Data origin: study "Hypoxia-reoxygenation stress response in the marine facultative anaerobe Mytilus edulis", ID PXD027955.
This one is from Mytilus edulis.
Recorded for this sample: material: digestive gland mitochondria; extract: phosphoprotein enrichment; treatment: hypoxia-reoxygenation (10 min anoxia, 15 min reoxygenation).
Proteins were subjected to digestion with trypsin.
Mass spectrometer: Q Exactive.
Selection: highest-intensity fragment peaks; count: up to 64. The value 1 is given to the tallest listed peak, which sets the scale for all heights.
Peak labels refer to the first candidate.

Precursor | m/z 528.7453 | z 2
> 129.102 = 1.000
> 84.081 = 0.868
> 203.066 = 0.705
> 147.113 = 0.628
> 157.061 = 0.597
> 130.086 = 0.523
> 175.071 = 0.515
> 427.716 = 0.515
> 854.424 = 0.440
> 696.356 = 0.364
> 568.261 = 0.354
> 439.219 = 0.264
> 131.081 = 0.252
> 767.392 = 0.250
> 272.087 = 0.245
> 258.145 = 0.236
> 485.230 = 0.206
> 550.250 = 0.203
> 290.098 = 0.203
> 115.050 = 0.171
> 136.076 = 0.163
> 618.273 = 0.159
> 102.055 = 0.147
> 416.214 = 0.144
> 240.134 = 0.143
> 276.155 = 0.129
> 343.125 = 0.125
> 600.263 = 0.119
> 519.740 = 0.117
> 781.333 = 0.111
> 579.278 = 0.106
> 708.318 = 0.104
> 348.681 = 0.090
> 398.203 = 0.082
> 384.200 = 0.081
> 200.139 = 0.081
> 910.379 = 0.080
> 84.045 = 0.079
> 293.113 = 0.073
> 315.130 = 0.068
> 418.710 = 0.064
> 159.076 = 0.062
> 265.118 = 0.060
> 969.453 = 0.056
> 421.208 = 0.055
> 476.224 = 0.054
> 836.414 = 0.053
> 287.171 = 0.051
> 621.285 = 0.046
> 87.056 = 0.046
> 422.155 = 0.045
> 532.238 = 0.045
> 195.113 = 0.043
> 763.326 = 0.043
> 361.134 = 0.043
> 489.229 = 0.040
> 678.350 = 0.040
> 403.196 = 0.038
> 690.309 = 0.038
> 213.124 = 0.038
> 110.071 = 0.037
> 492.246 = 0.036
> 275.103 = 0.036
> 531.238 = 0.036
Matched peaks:
| m/z | ion |
|---|---|
| 84.045 | imm. E-H2O |
| 84.081 | imm. K-NH3 |
| 102.055 | imm. E |
| 129.102 | y1-H2O |
| 130.086 | y1-NH3 |
| 131.081 | int(SA-CO) |
| 136.076 | imm. Y |
| 147.113 | y1 |
| 159.076 | int(SA) |
| 175.071 | a2 |
| 200.139 | int(AK) |
| 203.066 | b2 |
| 258.145 | y2-H2O |
| 265.118 | int(EY-CO) |
| 272.087 | b3-H2O |
| 275.103 | int(EY-H2O) |
| 276.155 | y2 |
| 287.171 | int(SAK) |
| 290.098 | b3 |
| 293.113 | int(EY) |
| 343.125 | b4-H2O |
| 348.681 | y5²⁺ |
| 361.134 | b4 |
| 384.200 | y6²⁺ |
| 416.214 | int(SAKE) |
| 418.710 | y7-H2O²⁺ |
| 421.208 | y3-H2O |
| 422.155 | int(EYE) |
| 427.716 | y7²⁺ |
| 439.219 | y3 |
| 476.224 | y8-H2O²⁺ |
| 485.230 | y8²⁺ |
| 489.229 | b5 |
| 492.246 | int(AKEY) |
| 519.740 | prec-H2O²⁺ |
| 550.250 | y4-H2O |
| 568.261 | y4 |
| 600.263 | b6-H2O |
| 618.273 | b6 |
| 678.350 | y5-H2O |
| 696.356 | y5 |
| 763.326 | b7-H2O |
| 767.392 | y6 |
| 781.333 | b7 |
| 836.414 | y7-H2O |
| 854.424 | y7 |
| 910.379 | b8 |
| 969.453 | y8 |
First choice: SDSAKEYEK
Confidence: almost certain
Close rivals: none found
Elemental formula: C44H69N11O19; Monoisotopic mass: 1055.4771 Da; Intensity explained: 86%; Bonds covered: 8 of 8; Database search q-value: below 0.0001; Species: Mytilus edulis; Order not fixed by the main ion series: none